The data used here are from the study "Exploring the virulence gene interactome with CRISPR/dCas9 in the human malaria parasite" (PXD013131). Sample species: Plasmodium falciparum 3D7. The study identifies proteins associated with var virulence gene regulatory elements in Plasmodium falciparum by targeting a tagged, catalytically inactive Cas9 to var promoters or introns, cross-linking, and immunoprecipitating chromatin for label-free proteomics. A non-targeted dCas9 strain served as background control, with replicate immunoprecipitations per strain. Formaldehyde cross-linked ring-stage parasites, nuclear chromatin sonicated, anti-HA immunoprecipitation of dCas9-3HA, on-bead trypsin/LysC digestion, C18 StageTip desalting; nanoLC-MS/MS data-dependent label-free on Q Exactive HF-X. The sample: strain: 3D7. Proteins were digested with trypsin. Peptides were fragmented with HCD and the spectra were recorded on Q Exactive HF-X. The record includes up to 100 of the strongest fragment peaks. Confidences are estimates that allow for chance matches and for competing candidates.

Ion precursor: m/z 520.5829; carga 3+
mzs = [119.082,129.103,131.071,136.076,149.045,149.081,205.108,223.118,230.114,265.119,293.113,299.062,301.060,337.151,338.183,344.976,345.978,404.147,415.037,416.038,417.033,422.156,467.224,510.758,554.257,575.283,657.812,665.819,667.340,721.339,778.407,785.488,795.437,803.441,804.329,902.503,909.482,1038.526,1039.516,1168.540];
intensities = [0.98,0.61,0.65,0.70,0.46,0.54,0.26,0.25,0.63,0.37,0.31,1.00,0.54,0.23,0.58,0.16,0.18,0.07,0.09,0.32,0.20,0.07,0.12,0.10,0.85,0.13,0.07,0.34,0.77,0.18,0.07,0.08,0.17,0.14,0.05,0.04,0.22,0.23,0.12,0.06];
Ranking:
1. TQYEENKLSEYR	99%
Modifications: none; Calculated mass: 1558.7264 Da; Precursor mass error: +0.3 ppm; Bond coverage: 8 of 11; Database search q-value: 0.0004; Neutral mass: 1558.727 Da; Residues the ladder does not order: T1-Q2, Y3-E4, Y11-R12
Ion assignments:
mz,ion
136.076,imm. Y
230.114,b2
338.183,y2
404.147,YEE-H2O internal
422.156,YEE internal
467.224,y3
510.758,y8-H2O 2+
554.257,y4
575.283,y9-H2O 2+
665.819,y10 2+
667.340,y5
721.339,y11-NH3 2+
778.407,y6-NH3
795.437,y6
909.482,y7
1038.526,y8